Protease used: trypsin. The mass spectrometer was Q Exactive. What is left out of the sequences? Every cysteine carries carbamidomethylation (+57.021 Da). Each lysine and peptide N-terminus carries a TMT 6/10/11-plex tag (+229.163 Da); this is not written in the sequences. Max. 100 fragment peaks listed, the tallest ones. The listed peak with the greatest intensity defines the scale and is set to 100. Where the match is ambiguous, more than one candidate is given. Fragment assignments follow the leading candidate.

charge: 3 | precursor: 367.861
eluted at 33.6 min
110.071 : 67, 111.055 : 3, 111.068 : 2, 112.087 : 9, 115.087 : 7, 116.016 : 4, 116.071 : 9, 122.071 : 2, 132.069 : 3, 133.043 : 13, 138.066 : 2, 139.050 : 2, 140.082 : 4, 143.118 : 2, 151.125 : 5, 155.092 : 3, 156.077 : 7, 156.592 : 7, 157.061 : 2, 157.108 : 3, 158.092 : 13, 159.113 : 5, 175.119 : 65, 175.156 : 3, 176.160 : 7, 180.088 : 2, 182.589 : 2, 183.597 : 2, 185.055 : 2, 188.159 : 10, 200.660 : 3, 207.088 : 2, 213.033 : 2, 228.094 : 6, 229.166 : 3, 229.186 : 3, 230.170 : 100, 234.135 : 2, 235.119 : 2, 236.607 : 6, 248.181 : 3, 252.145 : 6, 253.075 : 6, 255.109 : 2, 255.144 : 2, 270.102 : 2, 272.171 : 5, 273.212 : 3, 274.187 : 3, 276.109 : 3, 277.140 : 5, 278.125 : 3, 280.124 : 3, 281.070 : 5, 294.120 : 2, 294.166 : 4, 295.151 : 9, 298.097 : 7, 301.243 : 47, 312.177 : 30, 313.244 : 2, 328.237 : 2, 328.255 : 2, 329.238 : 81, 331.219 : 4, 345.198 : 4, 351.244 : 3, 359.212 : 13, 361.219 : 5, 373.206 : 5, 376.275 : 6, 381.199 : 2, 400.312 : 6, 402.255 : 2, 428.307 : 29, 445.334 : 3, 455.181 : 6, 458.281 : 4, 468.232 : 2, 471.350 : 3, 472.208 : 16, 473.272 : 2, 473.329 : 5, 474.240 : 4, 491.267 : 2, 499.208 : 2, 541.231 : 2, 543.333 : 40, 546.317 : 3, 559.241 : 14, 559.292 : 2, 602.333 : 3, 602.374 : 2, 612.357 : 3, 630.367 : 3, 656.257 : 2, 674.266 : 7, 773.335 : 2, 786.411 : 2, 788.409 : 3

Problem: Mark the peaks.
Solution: 110.07 is immonium H; 112.09 is immonium R-NH3; 133.04 is immonium C(cam); 156.59 is y2++; 157.11 is y1-H2O; 158.09 is y1-NH3; 175.12 is y1; 228.09 is y3-NH3++; 230.17 is whole tag; 236.61 is y3++; 270.10 is CH-CO internal; 280.12 is y4++; 294.17 is y2-H2O; 295.15 is y2-NH3; 298.10 is CH internal; 301.24 is a1; 312.18 is y2; 329.24 is b1; 400.31 is a2; 428.31 is b2; 455.18 is y3-NH3; 472.21 is y3; 541.23 is y4-H2O; 543.33 is b3; 559.24 is y4; 602.37 is a4; 612.36 is b4-H2O; 630.37 is b4; 656.26 is y5-H2O; 674.27 is y5; 773.34 is y6

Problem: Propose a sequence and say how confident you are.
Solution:
  VVN(deam)SCHR: confident, 99%

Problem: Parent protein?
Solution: T-complex protein 1 subunit epsilon (CCT5, P48643), residues 177 to 183.

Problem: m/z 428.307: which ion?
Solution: The peak at m/z 428.307 is assigned to b2, which represents the first 2 residues (VV), charge 1+.

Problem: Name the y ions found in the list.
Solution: y1, y2, y3, y4, y5 and y6.

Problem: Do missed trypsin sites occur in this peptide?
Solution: Zero.